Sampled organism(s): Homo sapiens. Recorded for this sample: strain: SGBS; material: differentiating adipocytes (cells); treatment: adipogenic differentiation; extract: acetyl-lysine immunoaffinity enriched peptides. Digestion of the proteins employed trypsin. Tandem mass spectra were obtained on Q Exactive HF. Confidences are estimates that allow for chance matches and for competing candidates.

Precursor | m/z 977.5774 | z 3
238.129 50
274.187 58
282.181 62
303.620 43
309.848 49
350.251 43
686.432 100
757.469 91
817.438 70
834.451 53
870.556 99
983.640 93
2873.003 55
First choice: M[Oxidation]EAPAELLAALPALATALALLLAWLLVR
P(correct): 60%
Also possible: something else (40%)
Marked peaks: y5 = 686.43; y7 = 870.56; y8 = 983.64; y6 = 757.47; int(ALP) = 282.18; y2 = 274.19